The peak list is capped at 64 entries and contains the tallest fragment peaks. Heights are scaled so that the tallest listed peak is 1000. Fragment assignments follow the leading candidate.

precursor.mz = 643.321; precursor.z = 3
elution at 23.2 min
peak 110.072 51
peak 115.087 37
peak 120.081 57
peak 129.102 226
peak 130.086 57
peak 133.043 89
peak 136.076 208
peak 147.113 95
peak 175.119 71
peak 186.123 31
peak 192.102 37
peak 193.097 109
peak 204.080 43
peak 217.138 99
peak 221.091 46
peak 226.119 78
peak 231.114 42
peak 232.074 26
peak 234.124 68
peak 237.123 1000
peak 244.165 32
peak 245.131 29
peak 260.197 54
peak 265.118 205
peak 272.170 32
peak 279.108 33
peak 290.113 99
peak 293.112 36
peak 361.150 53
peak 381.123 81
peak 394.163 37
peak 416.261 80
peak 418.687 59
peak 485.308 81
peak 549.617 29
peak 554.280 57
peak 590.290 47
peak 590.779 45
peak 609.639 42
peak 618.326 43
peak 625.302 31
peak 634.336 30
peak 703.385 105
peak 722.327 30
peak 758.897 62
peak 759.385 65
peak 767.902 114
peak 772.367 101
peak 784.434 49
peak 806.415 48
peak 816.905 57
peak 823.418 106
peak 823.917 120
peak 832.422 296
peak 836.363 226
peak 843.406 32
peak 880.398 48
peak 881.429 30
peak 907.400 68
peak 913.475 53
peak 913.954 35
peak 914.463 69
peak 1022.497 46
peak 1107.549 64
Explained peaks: a2 (237.123), y14^2+ (832.422), y1-H2O (129.102), immonium Y (136.076), b2 (265.118), y14-NH3^2+ (823.917), y13^2+ (767.902), y14-H2O^2+ (823.418), y12^2+ (703.385), y1 (147.113), y4 (485.308), internal-PQ (226.119), y15^2+ isotope (914.463), y13-NH3^2+ (759.385), y9 (1107.549), y13-H2O^2+ (758.897), y9^2+ (554.280), y1-NH3 (130.086), y2 (260.197), y8 (913.475), immonium H (110.072), y7 (784.434), y10^2+ (618.326), y15^3+ (609.639), b3 (394.163), internal-YE (293.112), y15^2+ (913.954), b12^2+ (722.327)
Putative peptide: TYEEGLKH[Carbamidomethyl]EANNPQLK
P(correct): 0.90
Could also be: none
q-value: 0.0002 | Protein: Stress-induced-phosphoprotein 1 (STIP1, P31948) | Location: 94-109 | Protein's organism: Homo sapiens | Measured neutral mass: 1926.941 Da

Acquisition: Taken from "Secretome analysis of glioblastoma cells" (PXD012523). The sample material stems from Homo sapiens. Conditions of this sample: strain: LN308 glioblastoma cell line; material: conditioned medium (secretome); medium: serum-free DMEM; extract: ethanol-precipitated proteins, tryptic digest. Digestion enzyme: trypsin. Fragment spectra were generated by HCD and measured on Q Exactive.